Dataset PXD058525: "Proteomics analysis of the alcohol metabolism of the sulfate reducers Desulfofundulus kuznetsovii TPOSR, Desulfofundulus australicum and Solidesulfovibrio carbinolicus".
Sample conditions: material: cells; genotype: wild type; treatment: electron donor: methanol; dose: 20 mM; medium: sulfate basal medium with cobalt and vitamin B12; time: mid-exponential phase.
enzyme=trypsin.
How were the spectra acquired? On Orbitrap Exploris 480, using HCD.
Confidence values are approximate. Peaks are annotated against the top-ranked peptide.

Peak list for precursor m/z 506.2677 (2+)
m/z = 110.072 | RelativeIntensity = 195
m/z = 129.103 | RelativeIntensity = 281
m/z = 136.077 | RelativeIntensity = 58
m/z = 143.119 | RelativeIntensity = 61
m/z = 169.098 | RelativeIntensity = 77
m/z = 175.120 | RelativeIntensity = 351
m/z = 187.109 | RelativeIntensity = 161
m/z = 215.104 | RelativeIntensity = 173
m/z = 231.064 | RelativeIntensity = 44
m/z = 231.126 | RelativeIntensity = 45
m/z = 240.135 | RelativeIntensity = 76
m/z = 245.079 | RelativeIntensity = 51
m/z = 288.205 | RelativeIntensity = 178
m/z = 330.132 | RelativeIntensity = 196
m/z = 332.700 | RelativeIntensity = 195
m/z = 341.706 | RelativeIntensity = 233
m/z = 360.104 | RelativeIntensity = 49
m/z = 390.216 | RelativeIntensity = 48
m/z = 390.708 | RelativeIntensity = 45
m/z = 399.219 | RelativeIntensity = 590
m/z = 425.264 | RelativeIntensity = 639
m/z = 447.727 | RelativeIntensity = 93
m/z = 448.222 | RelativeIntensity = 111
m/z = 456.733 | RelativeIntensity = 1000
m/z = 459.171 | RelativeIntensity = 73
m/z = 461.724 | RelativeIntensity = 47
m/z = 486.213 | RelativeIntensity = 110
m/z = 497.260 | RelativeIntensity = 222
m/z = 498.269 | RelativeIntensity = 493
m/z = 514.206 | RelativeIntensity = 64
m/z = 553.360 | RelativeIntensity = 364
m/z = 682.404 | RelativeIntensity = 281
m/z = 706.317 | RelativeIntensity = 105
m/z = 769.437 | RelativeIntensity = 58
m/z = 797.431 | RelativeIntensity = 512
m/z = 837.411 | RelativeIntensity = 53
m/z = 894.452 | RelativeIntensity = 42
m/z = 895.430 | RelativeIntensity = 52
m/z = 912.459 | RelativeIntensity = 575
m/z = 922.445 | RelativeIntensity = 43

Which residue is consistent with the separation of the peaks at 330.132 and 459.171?
The spacing of 129.039 matches glutamate (E), whose residue mass is 129.043.

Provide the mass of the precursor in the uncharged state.
Multiplying (m/z − 1.00728) by 2 gives a neutral mass of 1010.521 Da.

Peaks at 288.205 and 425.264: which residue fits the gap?
Gap 137.059: histidine (H), residue mass 137.059.

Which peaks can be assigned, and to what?
m/z 175.120: y1
m/z 288.205: y2
m/z 425.264: y3
m/z 553.360: y4
m/z 682.404: y5
m/z 341.706: y5(2+)
m/z 797.431: y6
m/z 399.219: y6(2+)
m/z 912.459: y7
m/z 456.733: y7(2+)
m/z 215.104: b2
m/z 330.132: b3
m/z 459.171: b4
m/z 837.411: b7
m/z 332.700: y5-H2O(2+)
m/z 390.216: y6-H2O(2+)
m/z 390.708: y6-NH3(2+)
m/z 894.452: y7-H2O
m/z 895.430: y7-NH3
m/z 447.727: y7-H2O(2+)
m/z 448.222: y7-NH3(2+)
m/z 706.317: b6-H2O
m/z 187.109: a2
m/z 497.260: p-H2O(2+)
m/z 231.064: internal DD
m/z 245.079: internal DE
m/z 360.104: internal DDE
m/z 110.072: imm. H

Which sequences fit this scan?
  VDDEKHIR (secure, 99%)

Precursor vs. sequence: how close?
Error +6.3 ppm vs. calculated m/z 506.2645.